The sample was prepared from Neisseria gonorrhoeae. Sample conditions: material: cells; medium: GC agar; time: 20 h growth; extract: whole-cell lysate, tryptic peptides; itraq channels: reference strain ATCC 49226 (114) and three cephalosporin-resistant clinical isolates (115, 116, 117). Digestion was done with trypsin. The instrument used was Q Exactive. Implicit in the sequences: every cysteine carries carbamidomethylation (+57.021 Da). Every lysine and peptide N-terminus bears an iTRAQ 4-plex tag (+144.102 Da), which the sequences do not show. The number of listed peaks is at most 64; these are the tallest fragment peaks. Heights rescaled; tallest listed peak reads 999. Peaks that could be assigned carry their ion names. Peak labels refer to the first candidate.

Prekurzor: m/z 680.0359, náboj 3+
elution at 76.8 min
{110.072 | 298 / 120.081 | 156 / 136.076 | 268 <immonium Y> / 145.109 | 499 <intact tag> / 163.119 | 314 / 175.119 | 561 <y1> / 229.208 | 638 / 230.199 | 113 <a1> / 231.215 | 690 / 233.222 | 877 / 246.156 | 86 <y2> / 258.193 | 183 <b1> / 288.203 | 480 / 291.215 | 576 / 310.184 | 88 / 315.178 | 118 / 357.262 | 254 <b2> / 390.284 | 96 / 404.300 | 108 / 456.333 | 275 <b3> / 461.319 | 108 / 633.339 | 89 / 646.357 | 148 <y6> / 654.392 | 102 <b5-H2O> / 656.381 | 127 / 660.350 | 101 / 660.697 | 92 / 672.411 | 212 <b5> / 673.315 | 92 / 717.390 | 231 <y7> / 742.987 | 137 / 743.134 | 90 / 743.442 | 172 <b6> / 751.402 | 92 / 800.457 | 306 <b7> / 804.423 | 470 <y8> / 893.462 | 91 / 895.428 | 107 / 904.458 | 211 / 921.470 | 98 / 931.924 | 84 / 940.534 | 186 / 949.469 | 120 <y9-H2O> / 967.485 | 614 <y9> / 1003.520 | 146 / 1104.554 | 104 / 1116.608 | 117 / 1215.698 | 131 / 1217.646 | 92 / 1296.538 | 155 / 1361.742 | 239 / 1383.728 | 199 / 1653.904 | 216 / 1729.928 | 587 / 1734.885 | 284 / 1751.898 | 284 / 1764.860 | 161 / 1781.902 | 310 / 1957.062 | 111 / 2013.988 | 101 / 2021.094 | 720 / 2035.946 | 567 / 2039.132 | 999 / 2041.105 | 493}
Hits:
1. IVVSEAGASIYSASELAAR, 99%
Chemical formula: C86[13C]3H148N23[15N]O30 | Calculated monoisotopic mass: 2037.0864 Da | Precursor error: -0.3 ppm | Explained intensity: 28% | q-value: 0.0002 | Observed mass: 2037.086 Da